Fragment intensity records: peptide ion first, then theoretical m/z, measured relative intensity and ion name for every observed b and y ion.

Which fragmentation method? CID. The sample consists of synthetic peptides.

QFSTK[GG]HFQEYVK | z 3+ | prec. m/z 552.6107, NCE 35
246.1812 5 y(2)
276.1343 8 b(2)
407.2107 14 y(6)(2+)
409.2445 16 y(3)
422.2090 3 b(6)(2+)
464.2140 2 b(4)
475.7402 52 y(7)(2+)
495.7432 11 b(7)(2+)
538.2871 14 y(4)
559.7725 1 b(8)(2+)
596.8091 49 y(8)(2+)
624.2938 4 b(9)(2+)
647.3329 35 y(9)(2+)
666.3457 19 y(5)
690.8489 100 y(10)(2+)
706.3519 6 b(5)
755.3597 16 b(11)(2+)
764.3832 32 y(11)(2+)
813.4141 19 y(6)
843.4108 3 b(6)
950.4730 2 y(7)

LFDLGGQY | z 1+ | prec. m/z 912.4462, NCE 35
310.1397 2 y(2)
367.1612 2 y(3)
376.1867 15 b(3)
424.1827 7 y(4)
489.2708 7 b(4)
537.2667 15 y(5)
546.2922 14 b(5)
603.3137 12 b(6)
652.2937 17 y(6)
731.3723 100 b(7)
799.3621 3 y(7)

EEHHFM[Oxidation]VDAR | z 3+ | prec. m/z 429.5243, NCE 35
246.1561 100 y(2)
361.1830 9 y(3)
377.6812 18 y(6)(2+)
396.1514 5 b(3)
446.2107 14 y(7)(2+)
460.2514 14 y(4)
514.7402 41 y(8)(2+)
521.2084 32 b(8)(2+)

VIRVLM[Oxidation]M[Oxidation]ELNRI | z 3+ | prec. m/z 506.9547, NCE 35
185.1341 12 b(3)(2+)
213.1598 9 b(2)
258.1686 1 y(4)(2+)
288.2030 4 y(2)
291.2103 1 b(5)(2+)
364.7280 21 b(6)(2+)
369.2609 12 b(3)
396.2076 18 y(6)(2+)
402.2459 54 y(3)
438.2457 28 b(7)(2+)
468.3293 7 b(4)
469.7253 28 y(7)(2+)
515.3300 53 y(4)
526.2674 7 y(8)(2+)
559.3090 30 b(9)(2+)
575.8016 10 y(9)(2+)
581.4133 24 b(5)
616.3305 4 b(10)(2+)
644.3726 27 y(5)
653.8521 100 y(10)(2+)
694.3810 27 b(11)(2+)
710.3942 14 y(11)(2+)
728.4487 23 b(6)
791.4080 14 y(6)
875.4841 2 b(7)
938.4434 1 y(7)
1004.5267 8 b(8)